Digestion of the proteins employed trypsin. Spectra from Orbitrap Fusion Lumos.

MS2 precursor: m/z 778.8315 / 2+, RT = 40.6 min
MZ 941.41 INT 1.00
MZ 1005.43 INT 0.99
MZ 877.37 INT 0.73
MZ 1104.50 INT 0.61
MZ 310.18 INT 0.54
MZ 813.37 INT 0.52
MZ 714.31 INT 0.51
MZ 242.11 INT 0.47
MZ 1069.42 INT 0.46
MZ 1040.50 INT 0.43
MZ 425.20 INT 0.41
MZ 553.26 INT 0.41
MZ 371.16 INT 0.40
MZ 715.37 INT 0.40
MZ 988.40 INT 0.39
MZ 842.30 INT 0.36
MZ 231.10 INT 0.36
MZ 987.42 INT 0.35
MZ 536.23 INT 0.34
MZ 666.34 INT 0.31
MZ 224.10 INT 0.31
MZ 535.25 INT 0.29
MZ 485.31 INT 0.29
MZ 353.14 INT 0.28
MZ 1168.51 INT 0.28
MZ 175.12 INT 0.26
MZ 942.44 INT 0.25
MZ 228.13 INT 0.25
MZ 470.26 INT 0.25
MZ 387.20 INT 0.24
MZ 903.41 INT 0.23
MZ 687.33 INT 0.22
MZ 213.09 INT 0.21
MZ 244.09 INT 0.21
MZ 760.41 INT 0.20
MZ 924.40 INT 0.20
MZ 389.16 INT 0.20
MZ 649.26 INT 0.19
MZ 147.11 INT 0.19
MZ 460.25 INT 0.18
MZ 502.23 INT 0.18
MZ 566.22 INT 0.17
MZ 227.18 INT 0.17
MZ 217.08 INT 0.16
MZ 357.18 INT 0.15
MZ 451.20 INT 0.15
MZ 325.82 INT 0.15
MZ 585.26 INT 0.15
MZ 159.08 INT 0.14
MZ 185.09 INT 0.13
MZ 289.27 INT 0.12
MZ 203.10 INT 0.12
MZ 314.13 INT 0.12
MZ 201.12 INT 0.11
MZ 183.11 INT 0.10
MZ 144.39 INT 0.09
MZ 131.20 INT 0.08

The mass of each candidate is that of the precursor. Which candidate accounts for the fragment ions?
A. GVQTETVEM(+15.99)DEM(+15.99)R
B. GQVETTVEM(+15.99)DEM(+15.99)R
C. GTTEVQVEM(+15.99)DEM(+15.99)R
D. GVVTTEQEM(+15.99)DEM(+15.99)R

C - GTTEVQVEM(+15.99)DEM(+15.99)R.

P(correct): 0.99
Marked peaks: 159.08 b2, 175.12 y1, 242.11 b3-H2O, 357.18 int EVQ, 371.16 b4-H2O, 387.20 y3-CH4SO, 389.16 b4, 451.20 y3, 502.23 y4-CH4SO, 566.22 y4, 649.26 y10++, 715.37 b7, 842.30 y6, 877.37 y7-CH4SO, 1005.43 y8-CH4SO, 1069.42 y8, 1104.50 y9-CH4SO, 1168.51 y9